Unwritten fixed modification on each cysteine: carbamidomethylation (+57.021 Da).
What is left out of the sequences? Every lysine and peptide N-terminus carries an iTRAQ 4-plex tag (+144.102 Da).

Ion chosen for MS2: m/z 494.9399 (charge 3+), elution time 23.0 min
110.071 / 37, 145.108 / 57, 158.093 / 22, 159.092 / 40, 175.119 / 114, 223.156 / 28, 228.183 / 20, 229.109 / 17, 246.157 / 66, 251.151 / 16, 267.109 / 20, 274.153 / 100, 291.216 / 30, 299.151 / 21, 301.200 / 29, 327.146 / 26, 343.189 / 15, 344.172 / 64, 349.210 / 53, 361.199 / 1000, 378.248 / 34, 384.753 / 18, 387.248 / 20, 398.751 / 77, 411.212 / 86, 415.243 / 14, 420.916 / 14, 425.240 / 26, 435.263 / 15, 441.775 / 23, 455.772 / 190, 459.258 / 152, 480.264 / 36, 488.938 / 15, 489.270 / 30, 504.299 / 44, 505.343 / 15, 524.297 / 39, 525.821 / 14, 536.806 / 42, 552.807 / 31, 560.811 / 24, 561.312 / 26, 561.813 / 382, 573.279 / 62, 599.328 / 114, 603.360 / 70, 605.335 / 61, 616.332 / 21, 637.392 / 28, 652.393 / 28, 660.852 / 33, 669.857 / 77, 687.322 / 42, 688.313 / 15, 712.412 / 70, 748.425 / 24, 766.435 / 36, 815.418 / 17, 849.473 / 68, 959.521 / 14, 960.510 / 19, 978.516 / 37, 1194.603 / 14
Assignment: EHIKNPDWR, 0.99
Matched intensity: 70%; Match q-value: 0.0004; Taxon: Homo sapiens; Observed mass: 1481.798 Da; Residues the ladder does not order: none
Fragment matches:
mz,ion
361.199,y2
561.813,b7++
455.772,b5++
175.119,y1
599.328,int(KNPD)
274.153,b1
411.212,b2
398.751,b4++
246.157,a1
573.279,y4
605.335,y8++
145.108,cleaved tag
504.299,b6++
687.322,y5
536.806,y7++
159.092,imm(W)
524.297,b3
110.071,imm(H)
480.264,y6++
552.807,b7-H2O++
489.270,precursor-NH3+++
223.156,int(HI-CO)
637.392,int(HIKN)
158.093,y1-NH3
387.248,int(KN)
251.151,int(HI)
343.189,y2-H2O
488.938,precursor-H2O+++
959.521,y6

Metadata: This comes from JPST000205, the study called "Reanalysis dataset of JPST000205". Organism(s): Homo sapiens. iTRAQ 4-plex labelled peptides from HCT116 clones, SCX fractionation, reversed-phase LC-MS/MS on LTQ Orbitrap Velos with HCD (and CID) fragmentation. Sample conditions: strain: HCT116; material: cells; health: colorectal cancer; itraq mix: metastatic clone (116, 117) vs non-metastatic parent clone (114, 115). Digest: trypsin. Which instrument? LTQ Orbitrap Velos.